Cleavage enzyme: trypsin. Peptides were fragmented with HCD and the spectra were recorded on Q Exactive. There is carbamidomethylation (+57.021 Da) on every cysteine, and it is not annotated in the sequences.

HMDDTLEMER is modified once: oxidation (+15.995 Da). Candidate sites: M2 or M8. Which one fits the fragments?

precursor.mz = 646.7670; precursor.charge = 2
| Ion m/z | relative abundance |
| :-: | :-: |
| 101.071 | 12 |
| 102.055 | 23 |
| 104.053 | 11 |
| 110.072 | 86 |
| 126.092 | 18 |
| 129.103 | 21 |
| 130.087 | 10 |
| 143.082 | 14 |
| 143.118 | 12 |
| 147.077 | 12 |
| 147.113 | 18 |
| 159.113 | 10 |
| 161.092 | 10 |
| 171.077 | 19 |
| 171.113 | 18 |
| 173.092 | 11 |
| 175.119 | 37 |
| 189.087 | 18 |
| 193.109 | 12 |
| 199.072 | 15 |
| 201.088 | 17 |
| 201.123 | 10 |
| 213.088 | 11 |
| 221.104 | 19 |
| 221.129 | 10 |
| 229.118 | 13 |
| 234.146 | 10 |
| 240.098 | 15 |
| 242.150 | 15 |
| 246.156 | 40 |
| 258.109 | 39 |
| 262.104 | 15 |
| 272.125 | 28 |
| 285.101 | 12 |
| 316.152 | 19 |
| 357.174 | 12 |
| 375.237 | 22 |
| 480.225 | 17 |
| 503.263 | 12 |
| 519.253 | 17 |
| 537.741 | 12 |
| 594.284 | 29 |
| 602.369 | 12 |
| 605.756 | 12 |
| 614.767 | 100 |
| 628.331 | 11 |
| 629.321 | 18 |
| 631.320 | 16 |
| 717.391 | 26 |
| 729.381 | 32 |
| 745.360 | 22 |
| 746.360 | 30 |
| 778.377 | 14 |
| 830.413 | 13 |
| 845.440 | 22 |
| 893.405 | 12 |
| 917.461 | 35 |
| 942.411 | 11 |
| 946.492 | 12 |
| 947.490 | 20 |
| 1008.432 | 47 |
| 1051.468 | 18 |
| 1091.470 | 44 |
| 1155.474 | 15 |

Agreement with y6 at 778.377, y7 at 893.405 and y8 at 1008.432 is found for M2 but not for M8. The modification resides on M2; written in full, HM(+15.99)DDTLEMER.

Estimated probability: 0.99
Fragment assignments: p-CH4SO²⁺ at 614.767 | imm(H) at 110.072 | y8 at 1008.432 | y9-CH4SO at 1091.470 | y1 at 175.119 | imm(E) at 102.055 | b2-CH4SO at 221.104 | y9 at 1155.474 | y6 at 778.377 | y7 at 893.405 | b2 at 285.101 | imm(M) at 104.053